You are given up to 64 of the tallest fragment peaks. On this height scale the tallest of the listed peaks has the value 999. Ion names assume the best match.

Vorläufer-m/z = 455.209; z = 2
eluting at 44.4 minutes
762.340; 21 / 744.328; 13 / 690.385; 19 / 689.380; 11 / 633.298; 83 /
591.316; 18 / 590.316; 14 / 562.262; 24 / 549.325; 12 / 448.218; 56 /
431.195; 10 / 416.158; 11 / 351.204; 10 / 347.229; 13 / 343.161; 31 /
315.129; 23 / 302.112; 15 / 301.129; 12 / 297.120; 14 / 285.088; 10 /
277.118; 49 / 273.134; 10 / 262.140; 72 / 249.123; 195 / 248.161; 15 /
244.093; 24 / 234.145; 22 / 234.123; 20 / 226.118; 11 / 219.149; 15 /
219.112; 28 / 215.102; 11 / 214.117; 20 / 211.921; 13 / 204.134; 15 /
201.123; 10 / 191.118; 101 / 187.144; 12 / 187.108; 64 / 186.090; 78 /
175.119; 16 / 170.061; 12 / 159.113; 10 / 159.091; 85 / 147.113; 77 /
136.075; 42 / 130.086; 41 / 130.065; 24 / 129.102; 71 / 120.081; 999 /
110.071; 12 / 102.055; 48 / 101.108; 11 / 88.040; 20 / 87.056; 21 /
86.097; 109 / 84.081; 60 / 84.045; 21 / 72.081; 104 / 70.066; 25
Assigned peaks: immonium F = 120.081, a2 = 249.123, immonium W = 159.091, y5 = 633.298, y1 = 147.113, y2 = 262.140, y1-H2O = 129.102, immonium K-NH3 = 84.081, y3 = 448.218, b2 = 277.118, immonium E = 102.055, y1-NH3 = 130.086, y4 = 562.262, internal EAN = 315.129, y6 = 762.340, immonium N = 87.056, immonium E-H2O = 84.045, immonium D = 88.040, internal WD = 302.112, internal EAN-H2O = 297.120, y6-H2O = 744.328, internal NW = 301.129, immonium K = 101.108, internal NWD = 416.158, internal NW-CO = 273.134, y3-NH3 = 431.195
Best hit: FEANWDK
Probability: 99%
Molecular formula: C42H56N10O13
Intensity explained: 68%
Backbone bonds with an ion: 6 of 6

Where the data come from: Sample details: organism: human gut metagenome; material: feces. Cleavage enzyme: trypsin. Instrument = Q Exactive HF.